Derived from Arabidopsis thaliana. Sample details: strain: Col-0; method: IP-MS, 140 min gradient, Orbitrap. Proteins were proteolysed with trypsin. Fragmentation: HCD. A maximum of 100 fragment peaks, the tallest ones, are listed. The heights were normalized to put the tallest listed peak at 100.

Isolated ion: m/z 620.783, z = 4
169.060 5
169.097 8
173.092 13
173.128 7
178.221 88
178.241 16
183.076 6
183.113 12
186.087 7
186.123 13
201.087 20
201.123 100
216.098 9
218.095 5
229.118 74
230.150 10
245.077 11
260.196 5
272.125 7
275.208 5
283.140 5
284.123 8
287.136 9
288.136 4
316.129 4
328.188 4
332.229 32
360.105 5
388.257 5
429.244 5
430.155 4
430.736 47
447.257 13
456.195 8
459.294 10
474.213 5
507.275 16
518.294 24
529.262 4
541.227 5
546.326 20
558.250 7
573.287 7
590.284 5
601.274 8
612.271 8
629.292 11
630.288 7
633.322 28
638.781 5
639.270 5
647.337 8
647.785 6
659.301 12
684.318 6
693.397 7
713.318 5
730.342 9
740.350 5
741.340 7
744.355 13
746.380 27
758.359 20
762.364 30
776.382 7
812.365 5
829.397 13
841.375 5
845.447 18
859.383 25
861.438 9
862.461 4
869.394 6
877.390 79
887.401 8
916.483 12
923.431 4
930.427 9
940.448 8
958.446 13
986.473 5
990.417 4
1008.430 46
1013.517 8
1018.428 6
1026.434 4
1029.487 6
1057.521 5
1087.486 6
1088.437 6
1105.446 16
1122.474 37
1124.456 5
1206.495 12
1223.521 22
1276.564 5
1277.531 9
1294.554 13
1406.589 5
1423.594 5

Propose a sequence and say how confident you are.
  VEVTKDEGQAEATNMDEDADGKK (99%)

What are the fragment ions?
275.208 is y_2 +KK, 332.229 is y_3 +G, 447.257 is y_4 +D, 518.294 is y_5 +A, 633.322 is y_6 +D, 762.364 is y_7 +E, 877.390 is y_8 +D, 1008.430 is y_9 +M, 1122.474 is y_10 +N, 1223.521 is y_11 +T, 1294.554 is y_12 +A, 647.785 is y_12^2, 1423.594 is y_13 +E, 229.118 is b_2 +VE, 328.188 is b_3 +V, 986.473 is b_9, 1057.521 is b_10 +A, 529.262 is b_10^2, 429.244 is y_4-18, 744.355 is y_7-18, 859.383 is y_8-18, 990.417 is y_9-18, 1105.446 is y_10-17, 1206.495 is y_11-17, 1277.531 is y_12-17, 638.781 is y_12-18^2, 639.270 is y_12-17^2, 201.123 is a_2, 173.092 is internal-AT, 183.076 is internal-AE-18, 186.087 is internal-GQ, 186.123 is internal-GK, 201.087 is internal-AE, 216.098 is internal-TN, 230.150 is internal-TK, 245.077 is internal-DE, 272.125 is internal-AEA, 287.136 is internal-ATN, 360.105 is internal-DED, 430.155 is internal-DEGQ

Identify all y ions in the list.
y2, y3, y4, y5, y6, y7, y8, y9, y10, y11, y12 and y13.

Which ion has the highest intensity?
m/z 201.123 represents a_2, namely the first 2 residues (VE), charge 1+, minus CO.